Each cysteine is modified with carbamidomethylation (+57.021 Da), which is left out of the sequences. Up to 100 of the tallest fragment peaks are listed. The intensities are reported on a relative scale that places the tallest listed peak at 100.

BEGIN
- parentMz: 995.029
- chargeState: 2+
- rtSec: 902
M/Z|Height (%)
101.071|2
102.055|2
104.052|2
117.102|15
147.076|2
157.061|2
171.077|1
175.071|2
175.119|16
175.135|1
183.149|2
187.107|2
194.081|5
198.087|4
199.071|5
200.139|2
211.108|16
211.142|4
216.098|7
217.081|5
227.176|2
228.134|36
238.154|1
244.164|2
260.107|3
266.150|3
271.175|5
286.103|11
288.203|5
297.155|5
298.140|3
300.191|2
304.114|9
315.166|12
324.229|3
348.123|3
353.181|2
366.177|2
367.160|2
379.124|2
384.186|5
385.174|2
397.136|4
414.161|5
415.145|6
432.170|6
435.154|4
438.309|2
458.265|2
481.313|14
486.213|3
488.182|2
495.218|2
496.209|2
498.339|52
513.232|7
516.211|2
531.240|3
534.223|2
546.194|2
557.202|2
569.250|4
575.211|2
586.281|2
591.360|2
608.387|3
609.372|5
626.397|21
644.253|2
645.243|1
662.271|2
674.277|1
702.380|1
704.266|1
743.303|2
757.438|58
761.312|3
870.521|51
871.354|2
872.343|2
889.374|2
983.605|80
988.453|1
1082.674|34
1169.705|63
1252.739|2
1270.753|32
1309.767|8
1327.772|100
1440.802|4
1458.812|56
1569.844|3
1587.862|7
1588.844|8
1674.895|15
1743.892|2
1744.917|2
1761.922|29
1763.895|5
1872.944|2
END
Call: VQSSEMGTSVLIMQPILR
Confidence in the match: 99%
Mods: none | Molecular formula: C85H149N23O27S2 | Theoretical neutral mass: 1988.0435 Da | Matched intensity: 87% | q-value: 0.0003 | Observed mass: 1988.043 Da
Annotation: 101.071 is Q immonium, 102.055 is E immonium, 104.052 is M immonium, 147.076 is int. SS-CO, 157.061 is int. SS-H2O, 175.071 is int. SS, 175.119 is y1, 183.149 is int. PI-CO, 187.107 is int. SV, 198.087 is int. QS-H2O, 199.071 is int. SE-H2O, 200.139 is a2, 211.108 is b2-NH3, 211.142 is int. PI, 216.098 is int. QS, 217.081 is int. SE, 227.176 is int. LI, 228.134 is b2, 260.107 is int. MQ, 271.175 is y2-NH3, 286.103 is int. SSE-H2O, 288.203 is y2, 297.155 is b3-H2O, 298.140 is b3-NH3, 300.191 is int. SVL, 304.114 is int. SSE, 315.166 is b3, 324.229 is int. PIL, 348.123 is int. SEM, 384.186 is b4-H2O, 385.174 is b4-NH3, 432.170 is int. QSSE, 435.154 is int. SSEM, 481.313 is y4-NH3, 498.339 is y4, 513.232 is b5-H2O, 531.240 is b5, 609.372 is y5-NH3, 626.397 is y5, 757.438 is y6, 870.521 is y7, 889.374 is b9-H2O, 983.605 is y8, 1082.674 is y9, 1169.705 is y10, 1252.739 is y11-H2O, 1270.753 is y11, 1309.767 is y12-H2O, 1327.772 is y12, 1440.802 is y13-H2O, 1458.812 is y13, 1569.844 is y14-H2O, 1587.862 is y14, 1674.895 is y15, 1761.922 is y16, 1872.944 is y17-NH3

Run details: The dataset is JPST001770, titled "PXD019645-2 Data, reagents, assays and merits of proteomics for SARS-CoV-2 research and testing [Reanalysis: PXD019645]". Protease used: trypsin. Instrument: Orbitrap Fusion Lumos.